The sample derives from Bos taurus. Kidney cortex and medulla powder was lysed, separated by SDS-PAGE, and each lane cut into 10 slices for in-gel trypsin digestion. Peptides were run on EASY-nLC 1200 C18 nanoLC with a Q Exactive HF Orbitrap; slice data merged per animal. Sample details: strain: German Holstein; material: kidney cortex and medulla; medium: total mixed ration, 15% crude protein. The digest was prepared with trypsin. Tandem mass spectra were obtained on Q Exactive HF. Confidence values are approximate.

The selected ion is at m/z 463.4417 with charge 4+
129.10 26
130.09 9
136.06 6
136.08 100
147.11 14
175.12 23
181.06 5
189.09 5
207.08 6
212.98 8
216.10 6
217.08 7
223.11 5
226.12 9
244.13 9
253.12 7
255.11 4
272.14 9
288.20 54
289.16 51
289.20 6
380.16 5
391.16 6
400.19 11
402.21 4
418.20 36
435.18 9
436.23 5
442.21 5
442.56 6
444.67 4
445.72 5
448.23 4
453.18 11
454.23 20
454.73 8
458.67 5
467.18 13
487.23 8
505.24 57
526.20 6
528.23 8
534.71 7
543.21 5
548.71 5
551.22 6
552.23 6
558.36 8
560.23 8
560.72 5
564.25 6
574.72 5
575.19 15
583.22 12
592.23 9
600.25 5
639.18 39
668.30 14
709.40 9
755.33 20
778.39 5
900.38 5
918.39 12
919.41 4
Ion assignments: 136.08 is immonium Y | 175.12 is y1+ | 189.09 is internal SE-CO | 217.08 is internal SE | 226.12 is b2-H2O+ | 244.13 is b2+ | 253.12 is y4++ | 272.14 is y2-NH3+ | 289.16 is y2+ | 391.16 is b3+ | 400.19 is y3-H2O+ | 418.20 is y3+ | 458.67 is b8-NH3++ | 467.18 is b8++ | 487.23 is y4-H2O+ | 505.24 is y4+ | 528.23 is y8++ | 548.71 is b9++ | 551.22 is internal HYSY | 583.22 is b10-H2O++ | 592.23 is b10++ | 600.25 is y10++ | 668.30 is y5+ | 755.33 is y6+ | 900.38 is y7-H2O+ | 918.39 is y7+
First choice: DKM(ox)M(ox)NGSHYSYSENR 0.99
Mods: oxidation on M3 and oxidation on M4; Calculated mass: 1849.7359 Da; Mass error: +0.9 ppm; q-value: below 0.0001; Source protein: Parkinson disease protein 7 homolog (PARK7, Q5E946); Protein positions: 131-145; Protein's organism: Bos taurus; Stretches of unproven order: D1-K2, M4-N5, G6-S7